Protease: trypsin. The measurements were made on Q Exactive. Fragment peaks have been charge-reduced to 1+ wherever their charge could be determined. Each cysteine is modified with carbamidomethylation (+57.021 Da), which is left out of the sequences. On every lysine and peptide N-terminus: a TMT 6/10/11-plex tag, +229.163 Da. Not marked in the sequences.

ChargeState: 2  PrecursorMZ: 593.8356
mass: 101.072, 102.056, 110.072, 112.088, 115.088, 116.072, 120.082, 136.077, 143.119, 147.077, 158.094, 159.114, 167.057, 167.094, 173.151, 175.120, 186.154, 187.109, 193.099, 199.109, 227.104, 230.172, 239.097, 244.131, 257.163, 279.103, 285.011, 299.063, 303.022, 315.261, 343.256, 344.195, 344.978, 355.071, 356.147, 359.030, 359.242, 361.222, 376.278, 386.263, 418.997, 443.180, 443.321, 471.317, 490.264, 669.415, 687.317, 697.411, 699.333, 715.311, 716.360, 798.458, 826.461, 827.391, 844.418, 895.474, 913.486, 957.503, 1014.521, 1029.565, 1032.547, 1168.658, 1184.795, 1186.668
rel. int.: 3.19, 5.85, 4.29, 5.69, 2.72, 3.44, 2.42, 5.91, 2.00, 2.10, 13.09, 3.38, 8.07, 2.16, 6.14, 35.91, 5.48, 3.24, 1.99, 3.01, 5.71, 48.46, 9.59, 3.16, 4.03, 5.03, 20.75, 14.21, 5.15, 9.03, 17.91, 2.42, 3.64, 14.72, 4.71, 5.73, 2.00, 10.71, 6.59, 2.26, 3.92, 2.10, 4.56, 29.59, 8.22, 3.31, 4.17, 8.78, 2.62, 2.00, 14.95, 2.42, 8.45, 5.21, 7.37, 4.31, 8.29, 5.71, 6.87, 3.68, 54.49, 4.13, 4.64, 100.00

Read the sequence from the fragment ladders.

The neutral mass calculated from the precursor m/z 593.8356 and charge 2+ is 1185.657 Da.

From the C-terminus, the y series, with water plus one proton (19.018) as its origin:
y1 175.120: +156.102 = R
y3 361.222: +186.102 = a gap that may be S + V (this step gives no order)
y4 490.264: +129.042 = E
y6 716.360: +226.096 = a gap that may be E + P (this step gives no order)
y7 844.418: +128.058 = Q
Last y -> MH+ (whole peptide): 342.25 = L/I with the terminal +229.16

b ladder, starting at 1.007 for a proton, read from the N-terminus:
b1 343.256: +342.249 = L/I with the terminal +229.16
b2 471.317: +128.061 = Q
b4 697.411: +226.094 = a gap that may be E + P (this step gives no order)
b5 826.461: +129.050 = E
b6 913.486: +87.025 = S
MH+ less water exceeds the last b ion by 255.17, corresponding to a gap that may be R + V (this step gives no order)

Between the cleavages of b 913.486 and y 175.120, by the precursor mass: 99.07 = V

Partial sequence: LQ[226.094 Da]ESVR. L = Leu or Ile.

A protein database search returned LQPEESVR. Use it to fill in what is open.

PE accounts for the 226.094 gap (calc. 226.095).
Calculated mass 1185.656 Da; observed 1185.657 Da.

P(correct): 0.99
What each peak is: 1186.668 -> parent; 230.172 -> cleaved tag; 175.120 -> y1; 471.317 -> b2; 343.256 -> b1; 716.360 -> y6; 158.094 -> y1-17; 361.222 -> y3; 315.261 -> a1; 697.411 -> b4; 826.461 -> b5; 913.486 -> b6; 490.264 -> y4; 844.418 -> y7; 102.056 -> Imm-E; 112.088 -> Imm-R-17; 827.391 -> y7-17; 356.147 -> PEE internal; 443.321 -> a2; 895.474 -> b6-18; 257.163 -> y2-17; 669.415 -> a4; 101.072 -> Imm-Q; 699.333 -> y6-17; 344.195 -> y3-17; 798.458 -> a5; 443.180 -> PEES internal